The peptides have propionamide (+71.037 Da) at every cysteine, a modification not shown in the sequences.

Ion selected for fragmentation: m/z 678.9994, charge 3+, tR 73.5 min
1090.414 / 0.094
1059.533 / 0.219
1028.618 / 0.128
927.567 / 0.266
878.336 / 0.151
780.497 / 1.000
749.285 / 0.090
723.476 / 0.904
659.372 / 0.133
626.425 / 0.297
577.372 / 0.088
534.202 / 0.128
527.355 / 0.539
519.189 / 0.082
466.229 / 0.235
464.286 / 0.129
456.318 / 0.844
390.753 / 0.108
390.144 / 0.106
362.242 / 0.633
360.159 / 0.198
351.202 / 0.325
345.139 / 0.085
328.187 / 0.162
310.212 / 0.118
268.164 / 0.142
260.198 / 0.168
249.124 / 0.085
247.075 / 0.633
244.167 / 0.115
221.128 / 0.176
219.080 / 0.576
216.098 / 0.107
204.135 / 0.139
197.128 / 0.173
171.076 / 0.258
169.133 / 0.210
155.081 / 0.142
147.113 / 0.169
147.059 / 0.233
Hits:
1. DMLCSQEETFGPVAPVIK: confident, 99%
Chemical formula: C89H143N21O29S2
Precursor mass error: -1.9 ppm
Share of listed intensity explained: 82%
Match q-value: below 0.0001
Protein: Succinate-semialdehyde dehydrogenase (ALDH5A1, A0AAA9TXM1)
Protein positions: 422-439
Observed mass: 2033.976 Da
Order taken from the database: D1-M2, S5-E7, P15-V16
Annotated peaks: {"147.11": "y1", "155.08": "int(GP)", "169.13": "int(PV-28)", "197.13": "int(PV)", "216.10": "int(SQ)", "219.08": "a2", "221.13": "int(TF-28)", "247.08": "b2", "249.12": "int(TF)", "260.20": "y2", "268.16": "int(PVA)", "310.21": "int(PVI)", "345.14": "int(SQE)", "360.16": "b3", "362.24": "y7^2", "390.14": "int(CSQ)", "390.75": "y8^2", "456.32": "y4", "464.29": "y9^2", "519.19": "int(CSQE)", "527.36": "y5", "534.20": "b4", "577.37": "int(PVAPVI)", "626.43": "y6", "723.48": "y7", "780.50": "y8", "878.34": "b7", "927.57": "y9", "1028.62": "y10", "1090.41": "b9-18"}

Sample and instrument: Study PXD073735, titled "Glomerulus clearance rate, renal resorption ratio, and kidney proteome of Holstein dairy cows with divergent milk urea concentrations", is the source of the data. The biological material was derived from Bos taurus. Recorded for this sample: strain: German Holstein; material: kidney cortex and medulla; medium: total mixed ration, 15% crude protein. Protein digestion was performed with trypsin. MS used: Q Exactive HF.